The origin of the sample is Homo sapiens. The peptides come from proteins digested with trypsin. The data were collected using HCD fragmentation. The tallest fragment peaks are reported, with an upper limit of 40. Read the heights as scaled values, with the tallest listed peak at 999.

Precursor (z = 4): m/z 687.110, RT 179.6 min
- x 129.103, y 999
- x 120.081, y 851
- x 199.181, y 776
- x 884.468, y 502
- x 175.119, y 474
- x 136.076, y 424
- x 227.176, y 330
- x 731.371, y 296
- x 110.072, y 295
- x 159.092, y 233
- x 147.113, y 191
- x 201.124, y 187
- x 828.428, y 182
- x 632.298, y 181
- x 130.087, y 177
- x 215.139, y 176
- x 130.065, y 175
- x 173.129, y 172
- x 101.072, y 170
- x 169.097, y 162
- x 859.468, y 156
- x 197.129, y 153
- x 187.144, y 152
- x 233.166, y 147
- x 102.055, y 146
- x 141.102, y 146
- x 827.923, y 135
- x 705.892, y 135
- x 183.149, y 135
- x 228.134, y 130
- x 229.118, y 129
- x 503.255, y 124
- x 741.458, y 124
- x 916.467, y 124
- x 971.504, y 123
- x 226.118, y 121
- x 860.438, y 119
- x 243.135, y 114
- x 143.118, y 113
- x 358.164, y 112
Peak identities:
175.119  y1 +R
503.255  y4 +VND
632.298  y5 +E
731.371  y6 +V
859.468  y7 +K
741.458  b7
169.097  b2-NH3
102.055  imm. E
159.092  imm. W
Possible identities: {"KGDILTLLN[+0.9840]STNKDWWKVEVNDR": 0.45, "KGDILTLLNSTN[+0.9840]KDWWKVEVNDR": 0.45}
Species: Homo sapiens
Observed mass: 2744.411 Da